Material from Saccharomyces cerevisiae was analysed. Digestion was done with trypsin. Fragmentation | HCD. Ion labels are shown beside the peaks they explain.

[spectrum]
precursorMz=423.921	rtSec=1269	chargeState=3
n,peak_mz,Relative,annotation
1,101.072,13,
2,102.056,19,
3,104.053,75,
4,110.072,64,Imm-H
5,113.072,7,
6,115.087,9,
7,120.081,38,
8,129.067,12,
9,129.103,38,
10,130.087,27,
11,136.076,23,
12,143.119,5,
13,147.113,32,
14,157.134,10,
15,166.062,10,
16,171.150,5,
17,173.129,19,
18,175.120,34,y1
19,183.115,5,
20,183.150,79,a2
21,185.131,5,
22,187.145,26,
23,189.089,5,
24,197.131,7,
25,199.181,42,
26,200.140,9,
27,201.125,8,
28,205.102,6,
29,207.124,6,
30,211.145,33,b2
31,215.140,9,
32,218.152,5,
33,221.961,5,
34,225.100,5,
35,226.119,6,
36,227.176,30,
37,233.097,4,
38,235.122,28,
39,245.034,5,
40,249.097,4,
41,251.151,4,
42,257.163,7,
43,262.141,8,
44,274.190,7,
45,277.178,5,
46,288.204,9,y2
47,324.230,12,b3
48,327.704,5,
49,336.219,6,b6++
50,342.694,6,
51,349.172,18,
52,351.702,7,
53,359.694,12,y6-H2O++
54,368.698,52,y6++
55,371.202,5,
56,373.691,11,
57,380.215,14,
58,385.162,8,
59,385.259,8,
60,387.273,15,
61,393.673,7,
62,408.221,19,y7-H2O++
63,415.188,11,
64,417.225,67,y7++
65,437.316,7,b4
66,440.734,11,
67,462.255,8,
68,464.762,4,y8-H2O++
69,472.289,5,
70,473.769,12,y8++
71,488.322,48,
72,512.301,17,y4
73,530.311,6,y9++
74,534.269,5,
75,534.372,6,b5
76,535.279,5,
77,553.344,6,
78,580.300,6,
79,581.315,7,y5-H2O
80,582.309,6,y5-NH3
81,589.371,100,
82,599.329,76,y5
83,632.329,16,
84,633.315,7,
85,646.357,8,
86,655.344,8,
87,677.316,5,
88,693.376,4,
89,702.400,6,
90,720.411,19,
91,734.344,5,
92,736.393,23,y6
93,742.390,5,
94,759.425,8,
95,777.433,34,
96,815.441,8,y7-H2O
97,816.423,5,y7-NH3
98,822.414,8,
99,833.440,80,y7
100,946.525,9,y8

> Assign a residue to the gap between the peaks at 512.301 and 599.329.
The interval measures 87.028 and matches serine (S), residue mass 87.032.

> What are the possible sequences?
PLILPHSSHIR
Reliability: 99%

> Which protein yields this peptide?
NADH kinase POS5, mitochondrial (POS5, Q06892), residues 299 to 309.

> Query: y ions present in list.
y1, y2, y4, y5, y6, y7, y8 and y9.

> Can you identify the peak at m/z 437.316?
m/z 437.316: b4, the first 4 residues (PLIL), charge 1+.